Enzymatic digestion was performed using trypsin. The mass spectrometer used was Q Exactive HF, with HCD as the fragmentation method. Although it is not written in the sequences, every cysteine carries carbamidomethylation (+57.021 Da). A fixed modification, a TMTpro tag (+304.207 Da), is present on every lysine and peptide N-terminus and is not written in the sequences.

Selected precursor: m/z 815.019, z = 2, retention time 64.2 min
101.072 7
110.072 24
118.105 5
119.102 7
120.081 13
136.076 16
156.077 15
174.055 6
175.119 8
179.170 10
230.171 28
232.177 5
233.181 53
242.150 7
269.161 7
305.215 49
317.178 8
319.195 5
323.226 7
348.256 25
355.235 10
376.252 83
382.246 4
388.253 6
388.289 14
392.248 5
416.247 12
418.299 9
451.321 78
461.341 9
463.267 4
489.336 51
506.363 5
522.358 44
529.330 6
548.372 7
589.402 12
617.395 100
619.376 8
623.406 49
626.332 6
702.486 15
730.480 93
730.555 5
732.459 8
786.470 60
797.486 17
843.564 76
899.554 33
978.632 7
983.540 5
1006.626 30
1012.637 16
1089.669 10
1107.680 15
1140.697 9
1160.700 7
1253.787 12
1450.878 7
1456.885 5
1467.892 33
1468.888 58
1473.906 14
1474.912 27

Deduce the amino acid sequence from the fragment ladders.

Precursor record: m/z 815.019 | charge 2+ | neutral mass 1628.023 Da.

Here is the y series, read from the C-terminus and starting from water plus a proton (19.018):
y1 451.321: +432.303 = K(+304.21)
y2 522.358: +71.037 = A
y3 623.406: +101.048 = T
y4 786.470: +163.064 = Y
y5 899.554: +113.084 = L/I
y6 1012.637: +113.083 = L/I
y7 1140.697: +128.060 = Q
y8 1253.787: +113.090 = L/I
From the end of the y ladder to the whole peptide (MH+): 375.24 = A with the terminal +304.21

The b-ion series, read from the N-terminus, with a start of 1.007 (one proton):
b1 376.252: +375.245 = A with the terminal +304.21
b2 489.336: +113.084 = L/I
b3 617.395: +128.059 = Q
b4 730.480: +113.085 = L/I
b5 843.564: +113.084 = L/I
b6 1006.626: +163.062 = Y
b7 1107.680: +101.054 = T
Remainder from the last b ion to MH+ minus water: 503.34 = a gap that may be A + K(+304.21) (this step gives no order)

Matched to ALQLLYTAK, 1628.016 Da calc. Note that the steps do not separate L from I.

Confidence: 99%
Peak annotations: 101.072 [immonium Q], 136.076 [immonium Y], 242.150 [int LQ], 305.215 [whole tag], 348.256 [a1], 355.235 [int LQL], 376.252 [b1], 451.321 [y1], 461.341 [a2], 489.336 [b2], 522.358 [y2], 589.402 [a3], 617.395 [b3], 623.406 [y3], 702.486 [a4], 730.480 [b4], 786.470 [y4], 843.564 [b5], 899.554 [y5], 978.632 [a6], 1006.626 [b6], 1012.637 [y6], 1089.669 [b7-H2O], 1107.680 [b7], 1140.697 [y7], 1160.700 [b8-H2O], 1253.787 [y8]